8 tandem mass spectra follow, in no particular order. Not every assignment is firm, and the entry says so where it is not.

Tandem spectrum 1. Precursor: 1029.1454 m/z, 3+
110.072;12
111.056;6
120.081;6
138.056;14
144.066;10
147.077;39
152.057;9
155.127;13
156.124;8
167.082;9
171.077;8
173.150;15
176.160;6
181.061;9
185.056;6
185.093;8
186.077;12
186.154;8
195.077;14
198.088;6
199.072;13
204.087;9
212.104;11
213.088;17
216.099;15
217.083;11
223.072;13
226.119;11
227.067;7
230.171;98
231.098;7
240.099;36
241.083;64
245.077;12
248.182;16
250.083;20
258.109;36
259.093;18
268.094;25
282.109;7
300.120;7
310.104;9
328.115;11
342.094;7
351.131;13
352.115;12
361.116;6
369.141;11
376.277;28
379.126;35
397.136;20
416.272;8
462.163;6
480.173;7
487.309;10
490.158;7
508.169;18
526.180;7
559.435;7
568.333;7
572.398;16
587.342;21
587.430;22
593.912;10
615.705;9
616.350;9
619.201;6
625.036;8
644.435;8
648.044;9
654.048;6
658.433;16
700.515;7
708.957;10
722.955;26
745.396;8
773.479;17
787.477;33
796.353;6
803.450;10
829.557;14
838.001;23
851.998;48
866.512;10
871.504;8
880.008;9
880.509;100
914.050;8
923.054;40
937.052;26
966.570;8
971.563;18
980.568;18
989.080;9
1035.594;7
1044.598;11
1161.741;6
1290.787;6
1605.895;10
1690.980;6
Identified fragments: no ion series assigned
Peptide call: not identified
Measured neutral mass: 3084.414 Da

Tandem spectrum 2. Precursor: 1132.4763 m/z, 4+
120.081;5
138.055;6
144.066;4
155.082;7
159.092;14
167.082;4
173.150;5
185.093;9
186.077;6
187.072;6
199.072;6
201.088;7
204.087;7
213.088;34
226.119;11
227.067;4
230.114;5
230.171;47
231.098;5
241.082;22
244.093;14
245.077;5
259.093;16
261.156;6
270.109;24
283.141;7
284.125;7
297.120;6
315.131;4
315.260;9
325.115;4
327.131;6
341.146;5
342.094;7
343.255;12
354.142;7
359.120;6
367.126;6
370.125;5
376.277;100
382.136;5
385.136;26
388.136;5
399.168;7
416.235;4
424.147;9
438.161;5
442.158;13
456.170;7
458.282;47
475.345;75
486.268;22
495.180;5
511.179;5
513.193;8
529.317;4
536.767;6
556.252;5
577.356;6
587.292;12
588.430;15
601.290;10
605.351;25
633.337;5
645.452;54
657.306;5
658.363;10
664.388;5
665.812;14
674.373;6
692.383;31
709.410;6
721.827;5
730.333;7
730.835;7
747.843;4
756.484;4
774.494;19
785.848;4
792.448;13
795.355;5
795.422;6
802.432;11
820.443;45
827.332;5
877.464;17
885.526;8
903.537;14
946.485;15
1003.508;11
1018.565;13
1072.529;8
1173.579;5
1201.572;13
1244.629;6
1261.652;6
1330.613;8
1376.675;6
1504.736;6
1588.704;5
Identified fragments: no ion series assigned
Peptide call: unknown
Measured neutral mass: 4525.876 Da

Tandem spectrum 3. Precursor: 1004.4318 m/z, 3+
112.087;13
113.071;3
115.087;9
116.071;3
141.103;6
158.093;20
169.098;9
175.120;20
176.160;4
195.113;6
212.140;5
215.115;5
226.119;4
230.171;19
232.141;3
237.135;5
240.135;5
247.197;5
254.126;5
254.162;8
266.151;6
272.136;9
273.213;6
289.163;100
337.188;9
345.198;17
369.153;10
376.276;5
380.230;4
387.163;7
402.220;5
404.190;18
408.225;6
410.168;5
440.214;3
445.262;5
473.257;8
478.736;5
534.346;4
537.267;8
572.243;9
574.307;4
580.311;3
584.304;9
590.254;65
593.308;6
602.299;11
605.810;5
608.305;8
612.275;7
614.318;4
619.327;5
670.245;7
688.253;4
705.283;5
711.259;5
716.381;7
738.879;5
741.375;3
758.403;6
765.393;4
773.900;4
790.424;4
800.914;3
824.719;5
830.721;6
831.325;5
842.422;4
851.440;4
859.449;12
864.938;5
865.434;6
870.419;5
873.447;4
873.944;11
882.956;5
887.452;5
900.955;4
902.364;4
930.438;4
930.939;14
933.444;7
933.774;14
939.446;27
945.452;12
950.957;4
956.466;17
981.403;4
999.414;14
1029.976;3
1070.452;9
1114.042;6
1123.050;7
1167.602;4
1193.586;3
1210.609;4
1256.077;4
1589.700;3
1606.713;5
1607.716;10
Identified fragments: immonium R-NH3 = 112.09; internal PA-CO = 141.10; y1-NH3 = 158.09; internal PA = 169.10; y1 = 175.12; internal PP = 195.11; y2-NH3 = 215.12; internal PAG = 226.12; whole tag = 230.17; y2 = 232.14; internal PAA = 240.14; internal PR = 254.16; internal PPA = 266.15; y3-NH3 = 272.14; y3 = 289.16; internal PPAA = 337.19; b1 = 345.20; y4-NH3 = 387.16; b2 = 402.22; y4 = 404.19; internal PPAAA = 408.23; internal PAAAE = 440.21; a3 = 445.26; b3 = 473.26; b7-H3PO4^2 = 478.74; internal PPAAAE = 537.27; y6-H2O = 572.24; a4 = 574.31; y6 = 590.25; b4 = 602.30; y7-NH3 = 688.25; y7 = 705.28; b5-NH3 = 741.38; b5 = 758.40; y9-H3PO4 = 831.33; a6 = 859.45; b6-NH3 = 870.42; b15-H3PO4^2 = 873.45; b6 = 887.45; y10-H3PO4 = 902.36; y20-H3PO4^2 = 930.44; b7-H3PO4 = 956.47; y11-H3PO4 = 999.41; y12-H3PO4 = 1070.45; y18-H3PO4 = 1606.71; y18-H3PO4+i = 1607.72
Peptide call: [TMT6plex]-DGAERES[Phospho]PRPPAAAEAPAGS[Phospho]DGEDGGR [0.99]
Modified residues: a TMT 6/10/11-plex tag on the N-terminus, phosphorylation on S7 and phosphorylation on S20; Elemental formula: C112[13C]4H186N37[15N]O52P2; Share of listed intensity explained: 62%; Measured neutral mass: 3010.274 Da

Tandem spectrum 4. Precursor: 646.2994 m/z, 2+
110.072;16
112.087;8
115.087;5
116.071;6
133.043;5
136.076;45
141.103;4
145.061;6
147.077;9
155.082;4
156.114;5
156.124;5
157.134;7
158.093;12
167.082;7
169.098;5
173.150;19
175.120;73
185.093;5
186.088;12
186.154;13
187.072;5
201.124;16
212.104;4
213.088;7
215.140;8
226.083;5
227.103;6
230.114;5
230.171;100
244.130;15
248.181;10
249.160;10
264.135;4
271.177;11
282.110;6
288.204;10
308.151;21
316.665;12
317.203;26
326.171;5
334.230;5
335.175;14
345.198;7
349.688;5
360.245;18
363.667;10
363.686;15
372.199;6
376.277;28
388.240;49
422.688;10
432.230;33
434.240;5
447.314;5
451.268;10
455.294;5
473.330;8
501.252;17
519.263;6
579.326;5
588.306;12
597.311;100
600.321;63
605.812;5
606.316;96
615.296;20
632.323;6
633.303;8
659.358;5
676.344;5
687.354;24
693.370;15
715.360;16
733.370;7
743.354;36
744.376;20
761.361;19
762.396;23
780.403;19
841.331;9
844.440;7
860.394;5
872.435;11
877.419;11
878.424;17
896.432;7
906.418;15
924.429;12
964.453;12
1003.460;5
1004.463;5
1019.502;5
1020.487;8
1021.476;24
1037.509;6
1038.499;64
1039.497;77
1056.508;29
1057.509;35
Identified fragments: immonium R-NH3 = 112.09; immonium Y = 136.08; y1-NH3 = 158.09; y1 = 175.12; whole tag = 230.17; y2-NH3 = 271.18; y2 = 288.20; b1 = 317.20; b2 = 432.23; y3-NH3 = 434.24; y3 = 451.27; b3-H3PO4 = 501.25; internal NQYI = 519.26; y4 = 579.33; prec-H3PO4^2 = 597.31; b4-H3PO4 = 615.30; y5-NH3 = 676.34; y5 = 693.37; b5-H3PO4 = 743.35; y6-H3PO4 = 762.40; b5 = 841.33; y7-H3PO4 = 877.42; b6-H3PO4 = 906.42; b7-H3PO4 = 1019.50
Peptide call: [TMT6plex]-SDS[Phospho]NQYIR [0.99]
Modified residues: a TMT 6/10/11-plex tag on the N-terminus and phosphorylation on S3; Elemental formula: C48[13C]4H84N14[15N]O21P; Share of listed intensity explained: 36%; Measured neutral mass: 1290.584 Da

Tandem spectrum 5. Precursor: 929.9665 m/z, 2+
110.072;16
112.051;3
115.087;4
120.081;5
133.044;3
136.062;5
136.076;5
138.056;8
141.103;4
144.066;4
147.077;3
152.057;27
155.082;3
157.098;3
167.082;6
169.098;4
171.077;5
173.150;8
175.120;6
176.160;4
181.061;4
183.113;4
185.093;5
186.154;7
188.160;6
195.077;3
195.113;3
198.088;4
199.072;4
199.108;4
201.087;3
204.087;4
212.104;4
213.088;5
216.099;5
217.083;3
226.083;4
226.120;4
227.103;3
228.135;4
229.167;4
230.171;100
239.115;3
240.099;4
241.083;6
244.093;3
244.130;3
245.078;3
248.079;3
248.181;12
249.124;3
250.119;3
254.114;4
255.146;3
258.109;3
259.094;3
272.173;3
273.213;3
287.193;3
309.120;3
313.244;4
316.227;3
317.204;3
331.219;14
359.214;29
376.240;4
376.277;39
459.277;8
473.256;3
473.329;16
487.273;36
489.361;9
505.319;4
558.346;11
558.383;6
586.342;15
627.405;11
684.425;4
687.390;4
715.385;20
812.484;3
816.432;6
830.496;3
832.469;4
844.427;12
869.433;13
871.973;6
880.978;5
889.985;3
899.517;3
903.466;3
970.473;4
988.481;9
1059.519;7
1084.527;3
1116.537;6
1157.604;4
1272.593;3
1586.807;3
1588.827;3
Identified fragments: internal SGA-H2O = 198.09; internal SGA = 216.10; whole tag = 230.17; a1 = 331.22; b1 = 359.21; y1 = 376.28; a2 = 459.28; b2 = 487.27; y2 = 489.36; a3 = 558.35; y3-H3PO4 = 558.38; b3 = 586.34; a4 = 687.39; b4 = 715.39; a5 = 816.43; y7-H3PO4 = 830.50; b5 = 844.43; prec-H3PO4^2 = 880.98; b7-H2O = 970.47; b7 = 988.48; b8 = 1059.52; b9 = 1116.54; b11-H3PO4 = 1272.59
Peptide call: [TMT6plex]-EQVEESGAGSS[Phospho]LK[TMT6plex] [0.80]; alternatively [TMT6plex]-EQVEESGAGS[Phospho]SLK[TMT6plex] [0.20]
The doubt is over which residue is modified.
Measured neutral mass: 1857.918 Da

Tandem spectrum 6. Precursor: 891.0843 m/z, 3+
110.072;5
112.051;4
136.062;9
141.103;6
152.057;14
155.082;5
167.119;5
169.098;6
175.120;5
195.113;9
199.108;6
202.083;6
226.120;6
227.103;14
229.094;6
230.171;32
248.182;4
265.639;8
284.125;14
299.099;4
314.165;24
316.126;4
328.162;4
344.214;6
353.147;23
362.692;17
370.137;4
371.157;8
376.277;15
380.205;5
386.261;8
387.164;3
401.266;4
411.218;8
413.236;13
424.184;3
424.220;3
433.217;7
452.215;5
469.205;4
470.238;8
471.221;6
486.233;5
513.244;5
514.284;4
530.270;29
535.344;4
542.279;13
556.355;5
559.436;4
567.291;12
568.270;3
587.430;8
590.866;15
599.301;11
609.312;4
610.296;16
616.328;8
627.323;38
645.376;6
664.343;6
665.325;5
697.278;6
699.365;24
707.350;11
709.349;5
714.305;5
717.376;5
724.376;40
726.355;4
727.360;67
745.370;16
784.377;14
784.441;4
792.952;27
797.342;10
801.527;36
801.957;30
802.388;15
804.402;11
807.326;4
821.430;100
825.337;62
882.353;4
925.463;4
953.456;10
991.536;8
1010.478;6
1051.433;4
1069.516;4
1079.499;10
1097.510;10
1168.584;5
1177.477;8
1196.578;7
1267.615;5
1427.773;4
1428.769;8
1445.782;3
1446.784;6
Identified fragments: internal AP-CO = 141.10; internal PG = 155.08; internal PP-CO = 167.12; internal AP = 169.10; y1 = 175.12; internal PP = 195.11; internal PE-CO = 199.11; internal SN = 202.08; internal QP = 226.12; internal PE = 227.10; internal NN = 229.09; whole tag = 230.17; y6^2 = 265.64; internal PEG = 284.13; y7^2 = 314.17; internal SNN = 316.13; internal NNV = 328.16; b2 = 344.21; y8^2 = 362.69; internal PEGS = 371.16; internal ASNN = 387.16; y9^2 = 411.22; b3-H3PO4 = 413.24; y5 = 433.22; y6-NH3 = 513.24; y6 = 530.27; b4-H3PO4 = 542.28; b5-H3PO4 = 599.30; y7-H2O = 609.31; y7 = 627.32; b5 = 697.28; y8-NH3 = 707.35; y8 = 724.38; b6-H3PO4 = 727.36; a6 = 797.34; y9-NH3 = 804.40; b6-H2O = 807.33; y9 = 821.43; b6 = 825.34; b8-H3PO4 = 953.46; y11 = 991.54; b9-H3PO4 = 1010.48; b8 = 1051.43; b10-H3PO4 = 1097.51; b10-H2O = 1177.48; b11-H3PO4 = 1196.58; b12-H3PO4 = 1267.62
Peptide call: [TMT6plex]-GGS[Phospho]EGQPEGSVASNNVAPPPPGGSGR [0.99]
Modified residues: a TMT 6/10/11-plex tag on the N-terminus and phosphorylation on S3; Elemental formula: C104[13C]4H173N33[15N]O43P; Share of listed intensity explained: 60%; Measured neutral mass: 2670.231 Da

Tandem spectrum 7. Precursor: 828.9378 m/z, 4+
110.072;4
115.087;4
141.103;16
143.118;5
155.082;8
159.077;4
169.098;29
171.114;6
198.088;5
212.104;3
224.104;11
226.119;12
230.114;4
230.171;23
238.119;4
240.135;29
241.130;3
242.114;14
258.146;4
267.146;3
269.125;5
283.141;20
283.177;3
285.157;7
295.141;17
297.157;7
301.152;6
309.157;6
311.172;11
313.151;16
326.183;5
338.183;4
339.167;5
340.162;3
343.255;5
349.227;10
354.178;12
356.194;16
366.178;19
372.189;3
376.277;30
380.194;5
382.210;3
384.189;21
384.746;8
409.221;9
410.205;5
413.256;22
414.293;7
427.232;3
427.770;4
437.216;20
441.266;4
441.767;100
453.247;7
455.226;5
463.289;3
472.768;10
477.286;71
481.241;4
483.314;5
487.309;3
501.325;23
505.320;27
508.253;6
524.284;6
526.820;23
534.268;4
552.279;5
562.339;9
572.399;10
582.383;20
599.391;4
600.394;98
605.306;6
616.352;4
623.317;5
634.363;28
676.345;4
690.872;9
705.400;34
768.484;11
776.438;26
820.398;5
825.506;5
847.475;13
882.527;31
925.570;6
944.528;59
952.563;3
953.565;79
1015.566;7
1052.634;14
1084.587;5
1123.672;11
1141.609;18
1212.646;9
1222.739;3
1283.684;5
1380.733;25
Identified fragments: internal PA-CO = 141.10; internal AV-CO = 143.12; internal PG = 155.08; internal AS = 159.08; internal PA = 169.10; internal AV = 171.11; internal SAA-H2O = 212.10; internal PGS-H2O = 224.10; internal PAG = 226.12; internal SAA = 230.11; whole tag = 230.17; internal AAP = 240.14; internal PGS = 242.11; internal ASV = 258.15; internal PAGG = 283.14; internal GGAV = 285.16; internal AAPG = 297.16; internal AAPA = 311.17; internal APGS = 313.15; b1 = 343.26; internal PAGGA = 354.18; y1 = 376.28; internal PGSAA = 384.19; b2 = 414.29; internal PAGGAV = 453.25; y7^2 = 472.77; internal PGSAAP = 481.24; b3-H2O = 483.31; y2-H2O = 487.31; b3 = 501.33; y2 = 505.32; a4 = 572.40; b4-H2O = 582.38; b4 = 600.39; y3-H2O = 616.35; y3 = 634.36; y13-H3PO4^2 = 690.87; y4 = 705.40; b6 = 768.48; y5 = 776.44; b7 = 825.51; y6 = 847.48; b8 = 882.53; a9 = 925.57; y7 = 944.53; b9 = 953.57; y8 = 1015.57; b10 = 1052.63; y9-H3PO4 = 1084.59; b11 = 1123.67; y10-H3PO4 = 1141.61; y11-H3PO4 = 1212.65; b12 = 1222.74; y12-H3PO4 = 1283.68; y13-H3PO4 = 1380.73
Peptide call: [TMT6plex]-LASVPAGGAVAVSAAPGSAAPAAGS[Phospho]APAAAEEK[TMT6plex] [0.99]
Modified residues: a TMT 6/10/11-plex tag on the N-terminus, phosphorylation on S25 and a TMT 6/10/11-plex tag on K33; Elemental formula: C135[13C]8H237N36[15N]2O49P; Share of listed intensity explained: 66%; Measured neutral mass: 3311.722 Da

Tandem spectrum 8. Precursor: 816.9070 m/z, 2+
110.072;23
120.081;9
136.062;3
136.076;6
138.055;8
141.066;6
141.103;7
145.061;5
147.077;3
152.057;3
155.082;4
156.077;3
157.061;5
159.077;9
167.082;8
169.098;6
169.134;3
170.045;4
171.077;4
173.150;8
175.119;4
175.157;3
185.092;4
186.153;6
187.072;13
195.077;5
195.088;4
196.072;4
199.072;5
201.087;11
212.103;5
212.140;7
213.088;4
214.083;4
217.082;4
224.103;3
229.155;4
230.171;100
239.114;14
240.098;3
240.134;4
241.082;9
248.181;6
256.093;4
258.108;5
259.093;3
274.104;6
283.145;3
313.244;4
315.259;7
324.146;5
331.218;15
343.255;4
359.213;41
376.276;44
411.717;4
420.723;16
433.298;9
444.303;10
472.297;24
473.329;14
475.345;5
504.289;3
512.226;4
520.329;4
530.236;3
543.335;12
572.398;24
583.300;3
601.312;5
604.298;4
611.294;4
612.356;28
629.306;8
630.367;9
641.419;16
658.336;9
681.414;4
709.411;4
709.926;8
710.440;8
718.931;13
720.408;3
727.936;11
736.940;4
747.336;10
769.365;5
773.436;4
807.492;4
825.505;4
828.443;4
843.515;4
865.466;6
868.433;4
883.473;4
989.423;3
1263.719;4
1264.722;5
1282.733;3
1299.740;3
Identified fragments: whole tag = 230.17; a1 = 331.22; b1 = 359.21; y1 = 376.28; a2 = 444.30; b2 = 472.30; y2 = 475.35; b3 = 543.34; y3 = 572.40; b4-H3PO4 = 612.36; y4-H3PO4 = 641.42; b5-H3PO4 = 709.41; y6-H3PO4 = 825.51
Peptide call: [TMT6plex]-EIAS[Phospho]PSS[Phospho]PVK[TMT6plex] [0.80]; alternatively [TMT6plex]-EIASPS[Phospho]S[Phospho]PVK[TMT6plex] [0.15]
The doubt is over which residue is modified.
Measured neutral mass: 1631.799 Da

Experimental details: Taxonomy: Mus musculus. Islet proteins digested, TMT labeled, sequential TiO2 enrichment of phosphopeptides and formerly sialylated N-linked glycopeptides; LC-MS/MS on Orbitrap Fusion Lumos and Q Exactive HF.